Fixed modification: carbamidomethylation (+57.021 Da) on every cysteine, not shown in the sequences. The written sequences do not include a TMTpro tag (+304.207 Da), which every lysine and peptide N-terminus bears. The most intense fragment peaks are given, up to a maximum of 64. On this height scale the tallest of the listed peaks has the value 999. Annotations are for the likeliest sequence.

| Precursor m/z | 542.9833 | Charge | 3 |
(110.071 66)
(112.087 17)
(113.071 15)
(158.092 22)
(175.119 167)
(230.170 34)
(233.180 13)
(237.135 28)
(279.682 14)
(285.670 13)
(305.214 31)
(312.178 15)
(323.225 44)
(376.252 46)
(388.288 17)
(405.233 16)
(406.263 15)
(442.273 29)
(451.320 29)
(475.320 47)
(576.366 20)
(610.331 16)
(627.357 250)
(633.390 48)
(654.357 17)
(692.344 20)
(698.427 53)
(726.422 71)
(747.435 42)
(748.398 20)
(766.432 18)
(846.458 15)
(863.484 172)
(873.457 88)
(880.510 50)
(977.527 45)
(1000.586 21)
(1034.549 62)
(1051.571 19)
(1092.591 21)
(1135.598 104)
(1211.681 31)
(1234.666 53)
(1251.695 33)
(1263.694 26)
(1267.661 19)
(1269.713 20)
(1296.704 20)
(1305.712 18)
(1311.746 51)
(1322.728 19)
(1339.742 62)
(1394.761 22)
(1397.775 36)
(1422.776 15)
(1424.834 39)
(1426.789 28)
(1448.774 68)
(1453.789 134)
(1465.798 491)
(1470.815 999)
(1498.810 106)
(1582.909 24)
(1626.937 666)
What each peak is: Imm-R-NH3 (112.087), y1-NH3+ (158.092), y1+ (175.119), whole tag (305.214), b1+ (376.252), b2+ (475.320), b3+ (576.366), y5-NH3+ (610.331), y5+ (627.357), b4+ (633.390), b5+ (747.435), y6-NH3+ (766.432), y7-NH3+ (863.484), y7+ (880.510), y8-NH3+ (977.527), b7+ (1000.586), y9-NH3+ (1034.549), y9+ (1051.571), y10-NH3+ (1135.598), b9+ (1211.681), y11-NH3+ (1234.666), y11+ (1251.695), a10+ (1311.746), b10+ (1339.742), p+ (1626.937)
Ranked matches:
  AVTGNPRPNQIR (99%)
Chemical formula: C63[13C]7H120N22[15N]2O20; Calculated mass: 1625.9286 Da; Mass error: -0.3 ppm; Explained intensity: 43%; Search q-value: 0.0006; Protein's organism: Rattus norvegicus; Neutral mass: 1625.928 Da; Cleavage: one end was not made by the enzyme; Residues the ladder does not order: P6-R7, P8-N9

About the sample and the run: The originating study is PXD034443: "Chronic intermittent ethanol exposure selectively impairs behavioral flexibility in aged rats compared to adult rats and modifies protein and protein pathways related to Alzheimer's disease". The sample comes from Rattus norvegicus. Experimental condition: material: hippocampus; time: young adult (8 weeks old at start); tmt mix: ethanol gavage and water gavage rats; fraction: 4. Digestion was done with trypsin. What were the spectra measured on? Q Exactive HF.